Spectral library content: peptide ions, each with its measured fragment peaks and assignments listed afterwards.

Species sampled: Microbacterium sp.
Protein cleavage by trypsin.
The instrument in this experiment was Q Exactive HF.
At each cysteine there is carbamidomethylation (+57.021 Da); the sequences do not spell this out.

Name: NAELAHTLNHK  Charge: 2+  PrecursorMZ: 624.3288
110.072 = 74 H immonium; 147.242 = 22; 158.092 = 71 a2; 186.087 = 100 b2; 212.905 = 32; 212.925 = 30;
315.128 = 96 b3; 612.348 = 26 y5; 634.346 = 26; 698.327 = 25; 749.405 = 32 y6; 820.447 = 33 y7
Certainty: 0.99

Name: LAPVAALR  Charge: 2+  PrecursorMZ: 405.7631
70.066 = 58 P immonium; 72.081 = 10 V immonium; 86.097 = 64 L/I immonium; 120.081 = 14; 157.134 = 30 a2; 169.133 = 83 internal-PV-CO;
173.128 = 11; 175.119 = 14 y1; 185.129 = 11 b2; 197.129 = 29 internal-PV; 212.812 = 9; 313.703 = 35 y6 2+;
430.275 = 100 y4; 529.345 = 37 y5; 626.398 = 27 y6
Certainty: 0.99